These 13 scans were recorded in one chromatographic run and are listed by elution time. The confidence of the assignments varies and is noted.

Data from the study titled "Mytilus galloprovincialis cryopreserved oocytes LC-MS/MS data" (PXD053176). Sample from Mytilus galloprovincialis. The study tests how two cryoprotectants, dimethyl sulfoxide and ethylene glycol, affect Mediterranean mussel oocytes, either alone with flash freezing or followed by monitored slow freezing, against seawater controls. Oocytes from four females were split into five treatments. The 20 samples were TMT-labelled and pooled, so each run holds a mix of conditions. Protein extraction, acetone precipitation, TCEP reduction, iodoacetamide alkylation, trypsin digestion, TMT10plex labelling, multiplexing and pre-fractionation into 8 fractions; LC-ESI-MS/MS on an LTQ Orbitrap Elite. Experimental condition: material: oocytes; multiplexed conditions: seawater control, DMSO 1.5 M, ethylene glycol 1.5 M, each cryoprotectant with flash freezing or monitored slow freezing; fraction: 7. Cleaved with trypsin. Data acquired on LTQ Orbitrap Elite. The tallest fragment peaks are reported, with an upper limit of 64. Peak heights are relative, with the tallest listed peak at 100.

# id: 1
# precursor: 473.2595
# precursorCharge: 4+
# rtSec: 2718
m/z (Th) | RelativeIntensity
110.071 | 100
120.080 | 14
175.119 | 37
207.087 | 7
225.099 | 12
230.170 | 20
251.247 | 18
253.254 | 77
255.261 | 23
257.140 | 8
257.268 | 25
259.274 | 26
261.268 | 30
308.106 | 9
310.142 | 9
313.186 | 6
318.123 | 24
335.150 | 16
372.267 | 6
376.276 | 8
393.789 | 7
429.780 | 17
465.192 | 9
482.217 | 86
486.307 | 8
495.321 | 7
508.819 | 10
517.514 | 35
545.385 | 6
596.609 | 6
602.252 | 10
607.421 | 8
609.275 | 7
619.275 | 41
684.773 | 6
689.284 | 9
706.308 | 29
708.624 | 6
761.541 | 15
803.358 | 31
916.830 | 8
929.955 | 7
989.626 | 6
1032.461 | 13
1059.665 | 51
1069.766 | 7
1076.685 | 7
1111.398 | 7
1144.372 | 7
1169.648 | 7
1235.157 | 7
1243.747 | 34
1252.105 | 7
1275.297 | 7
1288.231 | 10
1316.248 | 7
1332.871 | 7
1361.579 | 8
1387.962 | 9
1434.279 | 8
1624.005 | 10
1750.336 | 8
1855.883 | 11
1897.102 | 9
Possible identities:
  (+229.16)-K(+229.16)RN(+0.98)GTAPSHFC(+57.02)R | fairly confident
Molecular formula: C75[13C]8H134N24[15N]2O22S; Calculated mass: 1889.0096 Da; Source protein: Small ribosomal subunit protein eS19 (MGAL_10B044516, A0A8B6HL62); Residues: 82-93
Peak identities: y_1 175.119 | y_2 335.150 | y_3 482.217 | y_4 619.275 | y_4++ 310.142 | y_5 706.308 | y_6 803.358 | y_9 1032.461 | b_2++ 372.267 | b_3++ 429.780 | b_5++ 508.819 | y_2-NH3 318.123 | y_3-NH3 465.192 | y_4-NH3 602.252 | y_5-NH3 689.284 | internal SH-H2O 207.087 | internal SH 225.099 | internal FC(+57.02) 308.106 | Imm-H 110.071 | Imm-F 120.080 | tag ion 230.170

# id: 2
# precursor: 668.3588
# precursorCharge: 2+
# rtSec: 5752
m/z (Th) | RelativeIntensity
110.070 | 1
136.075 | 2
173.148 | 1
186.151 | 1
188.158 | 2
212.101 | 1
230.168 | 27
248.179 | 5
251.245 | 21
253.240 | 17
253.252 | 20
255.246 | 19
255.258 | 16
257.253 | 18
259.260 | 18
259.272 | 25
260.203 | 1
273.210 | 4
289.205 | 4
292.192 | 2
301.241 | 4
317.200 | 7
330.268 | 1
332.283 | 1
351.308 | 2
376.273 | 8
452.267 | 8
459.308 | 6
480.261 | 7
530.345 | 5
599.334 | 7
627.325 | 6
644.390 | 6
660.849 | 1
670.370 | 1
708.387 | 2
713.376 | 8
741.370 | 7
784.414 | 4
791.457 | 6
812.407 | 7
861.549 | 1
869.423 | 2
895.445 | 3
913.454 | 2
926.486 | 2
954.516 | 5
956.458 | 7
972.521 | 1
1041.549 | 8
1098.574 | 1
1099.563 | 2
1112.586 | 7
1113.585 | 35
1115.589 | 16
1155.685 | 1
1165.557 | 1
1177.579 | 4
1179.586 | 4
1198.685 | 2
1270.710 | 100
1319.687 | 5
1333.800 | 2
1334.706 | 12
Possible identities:
  (+229.16)-SYFNAM(+15.99)K(+229.16) at M+1 | fairly confident
Molecular formula: C55[13C]8H97N11[15N]2O16S; Calculated mass: 1333.7106 Da
Peak identities: y_1 376.273 | y_4 708.387 | b_1 317.200 | b_2 480.261 | b_3 627.325 | b_4 741.370 | b_5 812.407 | y_2-CH4SO 459.308 | y_3-CH4SO 530.345 | y_4-CH4SO 644.390 | y_5-CH4SO 791.457 | y_6-CH4SO 954.516 | b_6-CH4SO 895.445 | a_1 289.205 | a_2 452.267 | a_3 599.334 | a_4 713.376 | a_5 784.414 | parent 1334.706 | Imm-Y 136.075 | tag ion 230.168

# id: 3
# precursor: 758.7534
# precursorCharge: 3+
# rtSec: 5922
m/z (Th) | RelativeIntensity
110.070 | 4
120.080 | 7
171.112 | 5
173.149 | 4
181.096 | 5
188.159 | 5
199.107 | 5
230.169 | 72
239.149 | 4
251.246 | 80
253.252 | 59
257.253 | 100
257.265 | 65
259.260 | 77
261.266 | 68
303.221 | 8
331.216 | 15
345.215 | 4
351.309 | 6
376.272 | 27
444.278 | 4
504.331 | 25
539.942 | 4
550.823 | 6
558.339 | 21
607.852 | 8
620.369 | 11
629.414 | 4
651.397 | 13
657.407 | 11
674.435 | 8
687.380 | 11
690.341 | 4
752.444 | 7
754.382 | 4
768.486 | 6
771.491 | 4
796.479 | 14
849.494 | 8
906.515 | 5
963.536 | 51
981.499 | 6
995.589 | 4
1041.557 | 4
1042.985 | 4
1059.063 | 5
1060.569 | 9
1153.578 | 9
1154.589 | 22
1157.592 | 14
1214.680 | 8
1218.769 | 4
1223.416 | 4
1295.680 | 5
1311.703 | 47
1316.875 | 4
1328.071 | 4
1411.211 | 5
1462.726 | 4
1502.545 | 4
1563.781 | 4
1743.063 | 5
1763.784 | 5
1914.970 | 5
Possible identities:
  (+229.16)-TINVRPTANN(+0.98)GGPTFQK(+229.16) | fairly confident
Molecular formula: C94[13C]8H166N26[15N]2O30; Calculated mass: 2273.2534 Da; Source protein: Myosin I (MGAL_10B026150, A0A8B6BZN5); Residues: 1698-1714
Peak identities: y_1 376.272 | y_2 504.331 | y_3 651.397 | y_4 752.444 | y_5 849.494 | y_6 906.515 | y_7 963.536 | b_1 331.216 | b_3 558.339 | b_4 657.407 | b_10 1311.703 | b_5-NH3 796.479 | a_1 303.221 | a_4 629.414 | Imm-F 120.080 | tag ion 230.169

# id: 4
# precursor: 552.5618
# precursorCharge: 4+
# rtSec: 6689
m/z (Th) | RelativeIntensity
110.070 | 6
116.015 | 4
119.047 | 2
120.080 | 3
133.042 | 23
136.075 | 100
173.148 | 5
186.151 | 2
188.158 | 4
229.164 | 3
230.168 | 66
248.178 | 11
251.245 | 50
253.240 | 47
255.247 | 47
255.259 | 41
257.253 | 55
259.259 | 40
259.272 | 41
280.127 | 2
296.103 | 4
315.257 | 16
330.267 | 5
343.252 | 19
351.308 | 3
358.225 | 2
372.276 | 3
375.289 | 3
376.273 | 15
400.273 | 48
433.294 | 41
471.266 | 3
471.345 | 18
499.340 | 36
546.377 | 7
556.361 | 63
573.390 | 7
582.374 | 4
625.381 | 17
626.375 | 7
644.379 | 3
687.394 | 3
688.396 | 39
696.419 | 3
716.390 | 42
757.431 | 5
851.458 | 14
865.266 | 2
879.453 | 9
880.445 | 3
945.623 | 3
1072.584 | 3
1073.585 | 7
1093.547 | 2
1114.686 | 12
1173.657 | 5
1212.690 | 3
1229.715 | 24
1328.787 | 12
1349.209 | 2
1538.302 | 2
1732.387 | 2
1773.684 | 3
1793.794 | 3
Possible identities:
  (+229.16)-IGVGC(+57.02)YVDK(+229.16)NN(-17.03)LGK(+229.16) | tentative
  (+229.16)-IGVGC(+57.02)YVDK(+229.16)N(-17.03)NLGK(+229.16) | doubtful
Same sequence; the site is what is uncertain.
Peak identities (best match): y_1 376.273 | y_2 433.294 | y_3 546.377 | y_5 757.431 | y_6 1114.686 | y_7 1229.715 | y_8 1328.787 | b_1 343.252 | b_2 400.273 | b_3 499.340 | b_4 556.361 | b_5 716.390 | b_6 879.453 | b_8 1093.547 | y_4-H2O 625.381 | y_7-NH3 1212.690 | a_1 315.257 | a_2 372.276 | a_3 471.345 | a_5 688.396 | a_6 851.458 | Imm-C(cam) 133.042 | Imm-Y 136.075 | tag ion 230.168

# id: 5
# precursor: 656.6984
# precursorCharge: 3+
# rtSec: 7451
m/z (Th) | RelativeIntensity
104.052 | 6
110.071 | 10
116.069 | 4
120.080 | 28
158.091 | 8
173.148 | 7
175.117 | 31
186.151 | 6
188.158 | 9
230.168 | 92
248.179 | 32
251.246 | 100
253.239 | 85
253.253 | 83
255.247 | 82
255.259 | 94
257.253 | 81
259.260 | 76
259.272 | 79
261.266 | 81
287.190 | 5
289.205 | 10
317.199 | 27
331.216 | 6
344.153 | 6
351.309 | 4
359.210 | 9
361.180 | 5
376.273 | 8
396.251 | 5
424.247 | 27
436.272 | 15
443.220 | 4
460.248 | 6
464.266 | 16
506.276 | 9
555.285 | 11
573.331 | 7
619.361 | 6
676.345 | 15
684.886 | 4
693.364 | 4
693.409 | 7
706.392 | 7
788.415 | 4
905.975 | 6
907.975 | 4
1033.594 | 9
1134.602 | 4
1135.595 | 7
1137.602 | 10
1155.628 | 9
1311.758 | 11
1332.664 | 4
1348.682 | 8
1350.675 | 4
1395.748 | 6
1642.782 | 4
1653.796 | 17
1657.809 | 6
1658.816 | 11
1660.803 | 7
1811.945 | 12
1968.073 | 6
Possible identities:
  (+229.16)-SFPDK(+229.16)FNTLVGER | fairly confident
Molecular formula: C84[13C]8H144N20[15N]2O25; Calculated mass: 1967.0882 Da; Source protein: ATP-binding cassette sub-family B member 10, mitochondrial (MGAL_10B041774, A0A8B6GCI9); Residues: 459-471
Peak identities: y_1 175.117 | y_3 361.180 | y_4 460.248 | y_5 573.331 | y_7 788.415 | b_1 317.199 | b_2 464.266 | b_4 676.345 | b_5 1033.594 | b_8 1395.748 | y_1-NH3 158.091 | y_3-NH3 344.153 | y_4-NH3 443.220 | a_1 289.205 | a_2 436.272 | parent 1968.073 | Imm-F 120.080 | tag ion 230.168

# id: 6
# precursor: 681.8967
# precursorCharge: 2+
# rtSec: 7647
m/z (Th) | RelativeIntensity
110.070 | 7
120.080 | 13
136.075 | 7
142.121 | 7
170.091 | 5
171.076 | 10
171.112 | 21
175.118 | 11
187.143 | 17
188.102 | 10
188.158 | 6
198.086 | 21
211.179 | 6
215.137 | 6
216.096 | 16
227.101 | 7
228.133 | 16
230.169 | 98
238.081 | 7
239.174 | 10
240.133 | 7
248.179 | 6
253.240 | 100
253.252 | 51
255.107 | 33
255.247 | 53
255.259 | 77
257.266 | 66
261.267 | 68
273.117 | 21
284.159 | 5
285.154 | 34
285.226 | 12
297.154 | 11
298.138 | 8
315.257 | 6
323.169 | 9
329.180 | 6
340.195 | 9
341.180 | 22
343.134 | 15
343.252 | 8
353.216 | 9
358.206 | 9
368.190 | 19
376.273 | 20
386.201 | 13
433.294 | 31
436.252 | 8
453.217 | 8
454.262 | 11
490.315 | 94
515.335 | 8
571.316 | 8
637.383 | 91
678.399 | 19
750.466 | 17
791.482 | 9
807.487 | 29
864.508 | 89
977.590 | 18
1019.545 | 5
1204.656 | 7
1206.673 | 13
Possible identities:
  LGNTLGGLFGGK(+229.16) | confident
Molecular formula: C59[13C]4H104N15[15N]O17; Calculated mass: 1361.7870 Da; Source protein: Hypoxia up-regulated protein 1 (MGAL_10B092176A, A0A8B6D4X4); Residues: 566-577
Peak identities: y_1 376.273 | y_2 433.294 | y_3 490.315 | y_4 637.383 | y_5 750.466 | y_6 807.487 | y_7 864.508 | y_8 977.590 | b_2 171.112 | b_3 285.154 | b_4 386.201 | b_4-H2O 368.190 | a_4 358.206 | internal LGG 228.133 | internal GNT-H2O 255.107 | internal GNT 273.117 | internal NTL 329.180 | Imm-F 120.080 | tag ion 230.169

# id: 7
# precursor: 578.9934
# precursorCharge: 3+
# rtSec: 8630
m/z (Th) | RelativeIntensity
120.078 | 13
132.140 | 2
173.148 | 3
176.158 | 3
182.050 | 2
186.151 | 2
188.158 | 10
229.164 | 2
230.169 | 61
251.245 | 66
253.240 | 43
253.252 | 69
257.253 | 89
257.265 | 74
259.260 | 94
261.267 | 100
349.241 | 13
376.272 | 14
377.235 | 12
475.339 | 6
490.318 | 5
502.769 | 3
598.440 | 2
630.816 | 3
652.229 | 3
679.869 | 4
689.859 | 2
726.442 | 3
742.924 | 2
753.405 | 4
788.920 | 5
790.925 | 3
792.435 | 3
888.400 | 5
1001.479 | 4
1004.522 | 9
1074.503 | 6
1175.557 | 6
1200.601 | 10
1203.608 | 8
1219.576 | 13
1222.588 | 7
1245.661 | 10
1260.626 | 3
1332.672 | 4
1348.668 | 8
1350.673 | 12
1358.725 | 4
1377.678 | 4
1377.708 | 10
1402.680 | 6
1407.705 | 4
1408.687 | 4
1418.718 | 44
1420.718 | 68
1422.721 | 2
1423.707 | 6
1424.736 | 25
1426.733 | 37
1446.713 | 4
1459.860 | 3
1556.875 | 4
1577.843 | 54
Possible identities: unknown

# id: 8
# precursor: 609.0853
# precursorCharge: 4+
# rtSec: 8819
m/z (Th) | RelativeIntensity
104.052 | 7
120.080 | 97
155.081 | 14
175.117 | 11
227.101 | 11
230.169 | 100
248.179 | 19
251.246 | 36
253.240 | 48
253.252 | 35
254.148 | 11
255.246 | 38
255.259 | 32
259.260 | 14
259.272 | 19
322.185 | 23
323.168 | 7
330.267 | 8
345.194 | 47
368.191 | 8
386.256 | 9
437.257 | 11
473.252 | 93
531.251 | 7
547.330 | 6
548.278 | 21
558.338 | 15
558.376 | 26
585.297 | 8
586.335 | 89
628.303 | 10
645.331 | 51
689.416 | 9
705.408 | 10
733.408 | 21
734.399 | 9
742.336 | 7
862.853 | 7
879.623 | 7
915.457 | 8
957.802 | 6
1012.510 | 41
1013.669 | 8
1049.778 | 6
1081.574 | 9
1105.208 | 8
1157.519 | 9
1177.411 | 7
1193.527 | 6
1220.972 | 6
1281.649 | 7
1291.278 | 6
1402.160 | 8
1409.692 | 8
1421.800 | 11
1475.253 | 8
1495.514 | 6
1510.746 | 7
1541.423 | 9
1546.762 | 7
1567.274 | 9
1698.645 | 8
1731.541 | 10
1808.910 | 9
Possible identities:
  (+229.16)-N(+0.98)QIFMSLK(+229.16)PGVNPPEFR | confident
Molecular formula: C106[13C]8H179N25[15N]2O29S; Calculated mass: 2432.3292 Da; Source protein: Vitellogenin (MGAL_10B083961, A0A8B6F3S5); Residues: 1094-1110
Peak identities: y_1 175.117 | y_2 322.185 | y_4 548.278 | y_5 645.331 | y_5++ 323.168 | y_8 915.457 | y_9 1012.510 | b_1 345.194 | b_2 473.252 | b_3 586.335 | b_4 733.408 | b_8 1421.800 | y_4-NH3 531.251 | y_5-NH3 628.303 | a_3 558.338 | a_4 705.408 | internal PG 155.081 | internal PE 227.101 | internal PGV 254.148 | internal PGVN 368.191 | internal SLK(+229.16) 558.376 | internal MSLK(+229.16) 689.416 | Imm-M 104.052 | Imm-F 120.080 | tag ion 230.169

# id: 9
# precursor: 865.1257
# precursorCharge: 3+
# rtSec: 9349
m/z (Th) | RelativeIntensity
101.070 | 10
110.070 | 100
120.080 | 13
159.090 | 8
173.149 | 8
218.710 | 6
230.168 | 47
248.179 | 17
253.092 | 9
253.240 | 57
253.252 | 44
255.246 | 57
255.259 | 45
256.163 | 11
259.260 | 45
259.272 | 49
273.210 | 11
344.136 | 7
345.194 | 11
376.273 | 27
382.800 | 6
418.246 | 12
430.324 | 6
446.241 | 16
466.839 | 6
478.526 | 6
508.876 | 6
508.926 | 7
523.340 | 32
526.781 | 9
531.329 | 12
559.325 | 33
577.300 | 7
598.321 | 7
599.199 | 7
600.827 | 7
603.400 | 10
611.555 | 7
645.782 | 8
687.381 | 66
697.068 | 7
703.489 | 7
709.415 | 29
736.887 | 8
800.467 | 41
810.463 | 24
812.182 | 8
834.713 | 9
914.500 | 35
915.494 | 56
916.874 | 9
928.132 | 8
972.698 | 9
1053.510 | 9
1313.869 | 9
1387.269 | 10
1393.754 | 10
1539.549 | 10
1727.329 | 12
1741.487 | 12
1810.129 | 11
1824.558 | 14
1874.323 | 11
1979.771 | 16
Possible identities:
  (+229.16)-DTIQLN(+0.98)HTFNAGQITWFK(+229.16) | confident
Molecular formula: C114[13C]8H183N27[15N]2O33; Calculated mass: 2592.3742 Da; Source protein: Aconitate hydratase, mitochondrial (MGAL_10B008954, A0A8B6CGZ3); Residues: 752-769
Peak identities: y_1 376.273 | y_2 523.340 | y_3 709.415 | y_4 810.463 | b_1 345.194 | b_2 446.241 | b_3 559.325 | b_4 687.381 | b_5 800.467 | b_6 915.494 | b_7++ 526.781 | b_8++ 577.300 | a_2 418.246 | a_3 531.329 | internal N(+0.98)H 253.092 | Imm-Q 101.070 | Imm-H 110.070 | Imm-F 120.080 | Imm-W 159.090 | tag ion 230.168

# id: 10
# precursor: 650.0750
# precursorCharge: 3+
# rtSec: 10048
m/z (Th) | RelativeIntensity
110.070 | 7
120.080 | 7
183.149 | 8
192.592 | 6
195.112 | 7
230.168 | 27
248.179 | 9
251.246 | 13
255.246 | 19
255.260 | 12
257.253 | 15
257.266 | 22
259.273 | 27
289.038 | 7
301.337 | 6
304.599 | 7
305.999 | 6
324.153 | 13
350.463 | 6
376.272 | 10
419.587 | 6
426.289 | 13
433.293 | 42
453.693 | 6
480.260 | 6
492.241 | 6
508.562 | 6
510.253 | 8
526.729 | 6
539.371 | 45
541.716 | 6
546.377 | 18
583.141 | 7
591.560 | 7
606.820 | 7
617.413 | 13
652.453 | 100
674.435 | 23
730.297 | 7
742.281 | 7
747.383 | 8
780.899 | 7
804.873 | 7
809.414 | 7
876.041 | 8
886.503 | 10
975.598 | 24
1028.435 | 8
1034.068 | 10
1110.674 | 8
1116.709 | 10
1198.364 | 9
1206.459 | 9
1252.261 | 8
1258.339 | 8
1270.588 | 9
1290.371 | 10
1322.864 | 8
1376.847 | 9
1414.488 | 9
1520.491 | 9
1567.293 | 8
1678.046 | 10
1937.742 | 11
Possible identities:
  (+229.16)-PVILPPEVSIGALGK(+229.16) | confident
Molecular formula: C86[13C]8H160N18[15N]2O23; Calculated mass: 1947.2174 Da; Source protein: Dihydrolipoamide acetyltransferase component of pyruvate dehydrogenase complex (MGAL_10B015372, A0A8B6H9P5); Residues: 425-439
Peak identities: y_1 376.272 | y_2 433.293 | y_3 546.377 | y_4 617.413 | y_5 674.435 | b_2 426.289 | b_3 539.371 | b_4 652.453 | b_7 975.598 | internal PPE 324.153 | internal PPEVS 510.253 | tag ion 230.168

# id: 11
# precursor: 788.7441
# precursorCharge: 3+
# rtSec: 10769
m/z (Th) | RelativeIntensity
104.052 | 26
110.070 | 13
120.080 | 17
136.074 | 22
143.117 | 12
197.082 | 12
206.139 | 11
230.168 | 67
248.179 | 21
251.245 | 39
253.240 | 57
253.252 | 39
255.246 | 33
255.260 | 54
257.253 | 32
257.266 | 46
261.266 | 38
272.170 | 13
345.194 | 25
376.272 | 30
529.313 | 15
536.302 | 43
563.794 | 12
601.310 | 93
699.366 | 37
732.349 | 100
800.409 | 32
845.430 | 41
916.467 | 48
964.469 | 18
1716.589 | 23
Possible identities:
  (+229.16)-N(+0.98)GQAMLAVSSLVYTYC(+57.02)K(+229.16) | confident
Molecular formula: C99[13C]8H172N22[15N]2O31S2; Calculated mass: 2363.2271 Da
Peak identities: y_1 376.272 | y_2 536.302 | y_3 699.366 | y_4 800.409 | b_1 345.194 | b_4 601.310 | b_5 732.349 | b_6 845.430 | b_7 916.467 | Imm-M 104.052 | Imm-Y 136.074 | tag ion 230.168

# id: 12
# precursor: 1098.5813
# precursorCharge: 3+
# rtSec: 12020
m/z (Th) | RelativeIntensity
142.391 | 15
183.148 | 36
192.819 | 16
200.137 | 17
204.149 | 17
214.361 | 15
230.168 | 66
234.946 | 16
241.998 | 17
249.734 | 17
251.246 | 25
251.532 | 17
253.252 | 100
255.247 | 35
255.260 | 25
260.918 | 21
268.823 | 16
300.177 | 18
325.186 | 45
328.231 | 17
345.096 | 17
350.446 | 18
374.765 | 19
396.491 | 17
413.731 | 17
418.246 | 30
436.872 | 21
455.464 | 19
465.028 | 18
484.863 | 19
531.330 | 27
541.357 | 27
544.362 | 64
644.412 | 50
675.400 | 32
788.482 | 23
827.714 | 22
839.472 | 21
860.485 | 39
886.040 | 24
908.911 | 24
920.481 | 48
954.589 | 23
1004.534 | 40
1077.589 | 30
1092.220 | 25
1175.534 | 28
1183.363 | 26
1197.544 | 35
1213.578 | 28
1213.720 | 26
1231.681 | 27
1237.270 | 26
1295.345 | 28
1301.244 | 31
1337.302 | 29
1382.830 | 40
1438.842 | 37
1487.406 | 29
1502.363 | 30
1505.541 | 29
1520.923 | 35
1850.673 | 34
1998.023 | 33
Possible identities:
  (+229.16)-STLITDGSTPINLFNTAN(+0.98)GLIGGMMPAK(+229.16) | tentative
  (+229.16)-STLITDGSTPINLFN(+0.98)TANGLIGGMMPAK(+229.16) | doubtful
  (+229.16)-STLITDGSTPIN(+0.98)LFNTANGLIGGMMPAK(+229.16) | doubtful
Peak identities (best match): y_3 544.362 | y_4 675.400 | y_7 920.481 | b_2 418.246 | b_3 531.330 | b_4 644.412 | b_6 860.485 | b_8 1004.534 | tag ion 230.168

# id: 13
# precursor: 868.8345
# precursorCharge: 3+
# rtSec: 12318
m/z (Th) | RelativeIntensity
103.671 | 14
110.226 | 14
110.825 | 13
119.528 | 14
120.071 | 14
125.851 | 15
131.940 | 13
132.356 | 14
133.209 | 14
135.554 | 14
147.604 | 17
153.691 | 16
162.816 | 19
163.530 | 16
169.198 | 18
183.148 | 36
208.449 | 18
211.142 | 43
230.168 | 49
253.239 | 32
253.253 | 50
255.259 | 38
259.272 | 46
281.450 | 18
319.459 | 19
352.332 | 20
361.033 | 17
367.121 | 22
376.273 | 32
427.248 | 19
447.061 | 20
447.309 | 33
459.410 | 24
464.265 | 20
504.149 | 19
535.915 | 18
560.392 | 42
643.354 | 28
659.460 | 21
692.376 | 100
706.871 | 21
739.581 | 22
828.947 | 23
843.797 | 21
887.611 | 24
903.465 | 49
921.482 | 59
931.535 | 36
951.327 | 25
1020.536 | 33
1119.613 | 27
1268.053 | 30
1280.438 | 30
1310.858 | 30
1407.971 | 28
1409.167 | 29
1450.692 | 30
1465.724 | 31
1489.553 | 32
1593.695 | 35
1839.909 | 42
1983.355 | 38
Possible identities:
  (+229.16)-AYLDQTVVPILLN(+0.98)GMSVLAK(+229.16) | fairly confident
Molecular formula: C114[13C]8H204N24[15N]2O33S; Calculated mass: 2603.5014 Da; Source protein: Protein dpy-30 homolog (MGAL_10B044508, A0A8B6BZA3); Residues: 62-81
Peak identities: y_1 376.273 | y_2 447.309 | y_3 560.392 | y_4 659.460 | b_2 464.265 | b_4 692.376 | b_6 921.482 | b_8 1119.613 | b_6-H2O 903.465 | tag ion 230.168